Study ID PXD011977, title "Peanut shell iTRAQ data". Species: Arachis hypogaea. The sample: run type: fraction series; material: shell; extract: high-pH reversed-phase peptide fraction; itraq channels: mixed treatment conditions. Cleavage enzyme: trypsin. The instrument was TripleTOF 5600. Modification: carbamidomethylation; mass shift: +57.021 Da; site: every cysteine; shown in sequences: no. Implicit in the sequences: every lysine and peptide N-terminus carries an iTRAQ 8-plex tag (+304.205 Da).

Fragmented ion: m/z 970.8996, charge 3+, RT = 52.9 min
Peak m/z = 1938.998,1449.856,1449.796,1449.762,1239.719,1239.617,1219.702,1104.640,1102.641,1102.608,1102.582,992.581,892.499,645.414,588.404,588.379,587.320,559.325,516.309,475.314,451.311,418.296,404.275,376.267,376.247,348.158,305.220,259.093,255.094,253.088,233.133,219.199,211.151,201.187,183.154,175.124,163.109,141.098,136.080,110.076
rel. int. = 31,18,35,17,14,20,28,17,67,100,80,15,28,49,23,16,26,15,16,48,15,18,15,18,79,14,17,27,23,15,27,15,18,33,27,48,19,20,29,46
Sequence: AVLGPYSNLLEPIHPLYNVVLER, fairly confident
Modified residues: only the fixed ones
Molecular formula: C129[13C]7H216N33[15N]O36
Calculated mass: 2909.6322 Da
Precursor mass error: +15.4 ppm
Intensity explained: 35%
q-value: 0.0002
Order taken from the database: P5-S7, N8-L9, L10-E11, P12-H14, P15-L16, Y17-V19, V20-R23
Fragment assignments:
- 376.247: b1
- 1102.641: y9
- 645.414: b4
- 475.314: b2
- 1449.796: y12
- 1219.702: b9
- 892.499: y7
- 587.320: internal PLYNV
- 588.404: b3
- 516.309: y4
- 992.581: b7